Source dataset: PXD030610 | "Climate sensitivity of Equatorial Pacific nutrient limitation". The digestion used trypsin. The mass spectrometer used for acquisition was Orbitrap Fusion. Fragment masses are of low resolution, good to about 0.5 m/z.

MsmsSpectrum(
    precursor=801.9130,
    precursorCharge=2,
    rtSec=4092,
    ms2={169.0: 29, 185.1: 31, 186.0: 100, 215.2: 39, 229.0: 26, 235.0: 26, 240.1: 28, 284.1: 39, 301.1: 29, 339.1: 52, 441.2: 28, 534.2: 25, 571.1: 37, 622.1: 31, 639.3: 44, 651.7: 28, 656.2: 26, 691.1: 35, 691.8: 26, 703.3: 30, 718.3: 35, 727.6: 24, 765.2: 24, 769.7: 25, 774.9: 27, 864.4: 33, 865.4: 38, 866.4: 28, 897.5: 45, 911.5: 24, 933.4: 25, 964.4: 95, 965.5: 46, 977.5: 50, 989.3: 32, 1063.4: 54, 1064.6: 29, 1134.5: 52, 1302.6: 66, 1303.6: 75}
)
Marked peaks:
y7+: 718.3
y8+ +F: 865.4
y9+ +V: 964.4
y10+ +V: 1063.4
y11+ +A: 1134.5
y13+ +PA: 1302.6
y13++: 651.7
b2+ +NA: 186.0
b3+ +D: 301.1
b7+: 639.3
b2-NH3+: 169.0
b3-NH3+: 284.1
b7-NH3+: 622.1
a5+: 441.2
y9+ isotope: 965.5
y10+ isotope: 1064.6
Peptide candidates:
- NADPAAVVFDAINSAK (prob. 0.90)
Mods: none
Chemical formula: C70H111N19O24
Precursor error: +4.1 ppm
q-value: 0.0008